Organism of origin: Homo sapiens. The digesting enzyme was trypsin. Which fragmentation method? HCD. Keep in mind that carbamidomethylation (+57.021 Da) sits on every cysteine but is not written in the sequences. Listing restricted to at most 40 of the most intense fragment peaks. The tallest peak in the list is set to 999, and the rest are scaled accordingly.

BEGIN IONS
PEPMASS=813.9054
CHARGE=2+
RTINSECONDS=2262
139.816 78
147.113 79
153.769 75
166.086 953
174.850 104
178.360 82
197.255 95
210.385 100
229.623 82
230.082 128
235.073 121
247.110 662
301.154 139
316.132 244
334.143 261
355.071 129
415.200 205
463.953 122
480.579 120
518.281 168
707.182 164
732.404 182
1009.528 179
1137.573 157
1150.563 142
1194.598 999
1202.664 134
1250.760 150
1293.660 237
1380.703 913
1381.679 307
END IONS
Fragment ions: 147.113: y(1); 518.281: y(4); 732.404: y(6); 1009.528: y(8); 1137.573: y(9); 1194.598: y(10); 1293.660: y(11); 1380.703: y(12); 247.110: b(2); 334.143: b(3); 316.132: b(3)-18; 415.200: b(4)-18; 235.073: internal-M[Oxidation]S
Assignment: VM[Oxidation]SVGQNYTIELEK (99%)
Modified residues: oxidation on M2
Calculated mass: 1625.7971 Da
Share of listed intensity explained: 59%
Measured neutral mass: 1625.796 Da